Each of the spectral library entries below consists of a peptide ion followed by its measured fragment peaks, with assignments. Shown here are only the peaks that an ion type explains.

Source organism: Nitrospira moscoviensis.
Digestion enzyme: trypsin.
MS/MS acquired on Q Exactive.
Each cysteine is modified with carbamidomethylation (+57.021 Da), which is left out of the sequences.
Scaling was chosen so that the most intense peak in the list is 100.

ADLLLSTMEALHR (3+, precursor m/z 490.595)
MZ:102.055, height:27, label:imm. E
MZ:104.053, height:28, label:imm. M
MZ:110.071, height:88, label:imm. H
MZ:159.076, height:45, label:a2
MZ:175.118, height:100, label:y1
MZ:187.070, height:32, label:b2
MZ:300.153, height:29, label:b3
MZ:312.177, height:19, label:y2
MZ:496.296, height:25, label:y4
MZ:625.334, height:42, label:y5
MZ:756.375, height:28, label:y6
MZ:857.415, height:40, label:y7
MZ:944.455, height:69, label:y8
How sure: 0.99

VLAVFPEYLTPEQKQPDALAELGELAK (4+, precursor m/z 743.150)
MZ:213.159, height:97, label:b2
MZ:218.149, height:28, label:y2
MZ:284.123, height:31, label:int. PDA
MZ:284.195, height:91, label:b3
MZ:300.154, height:25, label:int. DAL
MZ:331.233, height:24, label:y3
MZ:355.160, height:40, label:int. PEQ
MZ:355.268, height:19, label:a4
MZ:374.169, height:18, label:int. FPE
MZ:383.263, height:20, label:b4
MZ:390.164, height:56, label:int. PEY
MZ:431.263, height:26, label:int. LAVF
MZ:483.255, height:30, label:int. PEQK
MZ:503.249, height:25, label:int. PEYL
MZ:517.295, height:68, label:y5
MZ:530.331, height:22, label:b5
MZ:604.296, height:25, label:int. PEYLT
MZ:611.312, height:40, label:int. PEQKQ
MZ:630.380, height:59, label:y6
MZ:759.422, height:54, label:y7
MZ:830.459, height:84, label:y8
MZ:918.984, height:38, label:y17²⁺
MZ:919.485, height:64, label:b8
MZ:943.543, height:21, label:y9
MZ:1014.580, height:19, label:y10
MZ:1226.656, height:100, label:y12
MZ:1337.698, height:18, label:y13-NH3
How sure: 0.99

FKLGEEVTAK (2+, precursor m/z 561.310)
MZ:84.045, height:2, label:imm. E-H2O
MZ:84.081, height:16, label:imm. K-NH3
MZ:86.097, height:6, label:imm. L/I
MZ:101.107, height:1, label:imm. K
MZ:102.055, height:1, label:imm. E
MZ:120.080, height:12, label:imm. F
MZ:129.102, height:100, label:y1-H2O
MZ:130.086, height:5, label:y1-NH3
MZ:147.112, height:9, label:y1
MZ:201.122, height:1, label:y2-NH3
MZ:218.149, height:4, label:y2
MZ:259.141, height:2, label:b2-NH3
MZ:276.169, height:12, label:b2
MZ:300.154, height:2, label:int. LGE
MZ:316.112, height:4, label:int. GEE
MZ:319.196, height:9, label:y3
MZ:371.241, height:2, label:b3-H2O
MZ:389.254, height:4, label:b3
MZ:400.254, height:1, label:y4-H2O
MZ:415.179, height:2, label:int. GEEV
MZ:418.264, height:3, label:y4
MZ:429.195, height:3, label:int. LGEE
MZ:487.779, height:5, label:y9²⁺
MZ:547.303, height:3, label:y5
MZ:557.303, height:5, label:b5-H2O
MZ:676.342, height:2, label:y6
MZ:733.368, height:14, label:y7
MZ:828.438, height:1, label:y8-H2O
MZ:846.452, height:20, label:y8
How sure: 0.99

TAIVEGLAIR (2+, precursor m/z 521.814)
MZ:74.060, height:7, label:a1
MZ:84.045, height:1, label:imm. E-H2O
MZ:86.096, height:100, label:imm. L/I
MZ:145.096, height:39, label:a2
MZ:157.132, height:5, label:int. AI-CO
MZ:158.091, height:2, label:y1-NH3
MZ:171.112, height:1, label:int. GL
MZ:173.091, height:52, label:b2
MZ:175.118, height:17, label:y1
MZ:185.128, height:5, label:int. AI
MZ:185.164, height:19, label:int. IV-CO
MZ:201.123, height:3, label:int. VE-CO
MZ:213.158, height:8, label:int. IV
MZ:229.117, height:4, label:int. VE
MZ:242.148, height:3, label:int. GLA
MZ:268.165, height:1, label:b3-H2O
MZ:271.174, height:4, label:y2-NH3
MZ:282.142, height:1, label:int. EGL-H2O
MZ:286.139, height:3, label:int. VEG
MZ:286.174, height:21, label:b3
MZ:288.203, height:2, label:y2
MZ:300.154, height:2, label:int. EGL
MZ:342.211, height:3, label:y3-NH3
MZ:359.238, height:5, label:y3
MZ:371.191, height:2, label:int. EGLA
MZ:385.243, height:1, label:b4
MZ:472.322, height:3, label:y4
MZ:512.314, height:1, label:y5-NH3
MZ:529.342, height:33, label:y5
MZ:640.374, height:3, label:y6-H2O
MZ:641.362, height:1, label:y6-NH3
MZ:658.384, height:50, label:y6
MZ:757.452, height:48, label:y7
MZ:870.535, height:18, label:y8
How sure: 0.99

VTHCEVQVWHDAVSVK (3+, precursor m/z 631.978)
MZ:147.112, height:87, label:y1
MZ:159.090, height:100, label:imm. W
MZ:183.112, height:26, label:b2-H2O
MZ:201.124, height:24, label:b2
MZ:239.112, height:41, label:int. TH
MZ:253.094, height:35, label:int. HD
MZ:290.080, height:38, label:int. CE
MZ:298.097, height:28, label:int. HC
MZ:320.173, height:23, label:b3-H2O
MZ:333.215, height:29, label:y3
MZ:338.177, height:26, label:b3
MZ:378.205, height:40, label:y7²⁺
MZ:432.281, height:24, label:y4
MZ:526.210, height:29, label:int. HCEV
MZ:618.342, height:46, label:y6
MZ:627.253, height:49, label:b5
MZ:726.327, height:46, label:b6
MZ:755.409, height:59, label:y7
MZ:854.382, height:35, label:b7
MZ:941.489, height:28, label:y8
How sure: 0.99